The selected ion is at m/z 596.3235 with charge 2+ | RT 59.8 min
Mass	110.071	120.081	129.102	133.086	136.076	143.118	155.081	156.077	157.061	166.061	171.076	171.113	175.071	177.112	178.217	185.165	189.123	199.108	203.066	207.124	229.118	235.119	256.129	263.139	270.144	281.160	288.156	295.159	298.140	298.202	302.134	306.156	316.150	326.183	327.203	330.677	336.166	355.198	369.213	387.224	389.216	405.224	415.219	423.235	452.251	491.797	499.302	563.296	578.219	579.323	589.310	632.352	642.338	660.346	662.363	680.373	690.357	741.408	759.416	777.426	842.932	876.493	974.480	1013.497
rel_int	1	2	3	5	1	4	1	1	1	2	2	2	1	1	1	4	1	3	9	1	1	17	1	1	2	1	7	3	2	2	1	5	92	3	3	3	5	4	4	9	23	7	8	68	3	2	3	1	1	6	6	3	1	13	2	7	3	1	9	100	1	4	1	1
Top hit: SDLVPTGVPHAV
Probability correct: 99%
PTMs: none; Formula: C53H86N14O17; Precursor error: +2.4 ppm; Explained intensity: 83%; Protein match: Cytochrome P450 2C8 (CYP2C8, P10632); Position in protein: 359-370; Species: Homo sapiens; Order not shown by the fragments: S1-D2, G7-V8, A11-V12
Assigned peaks: 189.123 y2 | 326.183 y3 | 423.235 y4 | 579.323 y6 | 680.373 y7 | 777.426 y8 | 389.216 y8(2+) | 876.493 y9 | 203.066 b2 | 316.150 b3 | 415.219 b4 | 171.113 y2-H2O | 405.224 y4-H2O | 662.363 y7-H2O | 759.416 y8-H2O | 298.140 b3-H2O | 175.071 a2 | 288.156 a3 | 387.224 a4 | 199.108 int. PT | 207.124 int. PH-CO | 229.118 int. DL | 235.119 int. PH | 256.129 int. PTG | 306.156 int. PHA | 355.198 int. VPTG | 452.251 int. PTGVP | 589.310 int. PTGVPH | 110.071 H immonium

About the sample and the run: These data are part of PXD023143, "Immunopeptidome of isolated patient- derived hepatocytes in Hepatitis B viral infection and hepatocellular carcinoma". Organism of origin: Homo sapiens. Experimental condition: extract: HLA-I bound peptides (immunoprecipitation). The workflow contained no protease digestion step. Mass spectrometer: Orbitrap Fusion Lumos. Fragmentation method: HCD.